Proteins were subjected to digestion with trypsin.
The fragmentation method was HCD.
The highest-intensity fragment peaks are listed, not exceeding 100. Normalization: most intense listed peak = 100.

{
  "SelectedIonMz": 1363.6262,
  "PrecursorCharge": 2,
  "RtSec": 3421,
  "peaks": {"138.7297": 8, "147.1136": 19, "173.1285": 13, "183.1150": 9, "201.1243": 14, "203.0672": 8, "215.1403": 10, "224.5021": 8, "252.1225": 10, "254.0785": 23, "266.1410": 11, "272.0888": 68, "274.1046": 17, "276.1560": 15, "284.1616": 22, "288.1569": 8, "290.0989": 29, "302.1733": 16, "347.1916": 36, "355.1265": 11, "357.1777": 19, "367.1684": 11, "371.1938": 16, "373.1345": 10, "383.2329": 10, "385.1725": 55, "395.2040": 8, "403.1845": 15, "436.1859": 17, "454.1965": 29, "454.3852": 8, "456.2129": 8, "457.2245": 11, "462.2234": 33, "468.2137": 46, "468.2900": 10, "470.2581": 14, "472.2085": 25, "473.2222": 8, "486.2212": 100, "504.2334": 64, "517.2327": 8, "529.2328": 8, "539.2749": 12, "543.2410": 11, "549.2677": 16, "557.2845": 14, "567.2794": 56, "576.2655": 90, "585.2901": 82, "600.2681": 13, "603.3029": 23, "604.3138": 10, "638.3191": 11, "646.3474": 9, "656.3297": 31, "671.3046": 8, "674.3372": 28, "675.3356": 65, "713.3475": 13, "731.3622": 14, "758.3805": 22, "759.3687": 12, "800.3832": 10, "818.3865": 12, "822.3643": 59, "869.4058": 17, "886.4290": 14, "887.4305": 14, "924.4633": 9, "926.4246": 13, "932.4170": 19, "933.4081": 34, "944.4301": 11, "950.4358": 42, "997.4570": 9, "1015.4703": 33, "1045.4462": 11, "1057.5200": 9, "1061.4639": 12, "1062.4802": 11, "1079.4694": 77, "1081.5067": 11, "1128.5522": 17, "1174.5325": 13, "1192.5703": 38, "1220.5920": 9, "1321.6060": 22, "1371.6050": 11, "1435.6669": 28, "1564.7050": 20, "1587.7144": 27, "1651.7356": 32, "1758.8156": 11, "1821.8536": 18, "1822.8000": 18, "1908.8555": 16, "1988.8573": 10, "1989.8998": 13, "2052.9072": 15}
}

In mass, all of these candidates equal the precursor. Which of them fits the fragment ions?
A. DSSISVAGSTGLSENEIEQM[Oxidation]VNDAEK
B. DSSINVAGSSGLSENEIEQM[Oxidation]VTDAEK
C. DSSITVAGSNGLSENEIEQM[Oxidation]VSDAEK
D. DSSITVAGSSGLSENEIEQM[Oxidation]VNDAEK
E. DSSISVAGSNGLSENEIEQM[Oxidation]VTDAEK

Selected: D, DSSITVAGSSGLSENEIEQM[Oxidation]VNDAEK.

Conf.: very strong
Matched peaks: 147.1136 y1, 173.1285 internal SI-CO, 183.1150 internal SI-H2O, 201.1243 internal SI, 203.0672 b2, 215.1403 internal IT, 272.0888 b3-H2O, 276.1560 y2, 284.1616 internal SIT-H2O, 288.1569 internal SSI, 290.0989 b3, 302.1733 internal SIT, 347.1916 y3, 355.1265 internal ENE-H2O, 357.1777 internal NEI, 371.1938 internal IEQ, 373.1345 internal ENE, 385.1725 b4-H2O, 403.1845 b4, 462.2234 y4, 486.2212 b5-H2O, 504.2334 b5, 576.2655 y5, 585.2901 b6-H2O, 603.3029 b6, 646.3474 a7, 656.3297 b7-H2O, 674.3372 b7, 675.3356 y6, 713.3475 b8-H2O, 731.3622 b8, 800.3832 b9-H2O, 818.3865 b9, 822.3643 y7, 886.4290 y8-CH4SO, 887.4305 b10-H2O, 932.4170 y8-H2O, 933.4081 y8-NH3, 944.4301 b11-H2O, 950.4358 y8, 1015.4703 y9-CH4SO, 1057.5200 b12-H2O, 1061.4639 y9-H2O, 1062.4802 y20++, 1079.4694 y9, 1128.5522 y10-CH4SO, 1174.5325 y10-H2O, 1192.5703 y10, 1321.6060 y11, 1435.6669 y12, 1564.7050 y13, 1587.7144 y14-CH4SO, 1651.7356 y14, 1758.8156 b18-H2O, 1821.8536 y16, 1908.8555 y17, 2052.9072 y19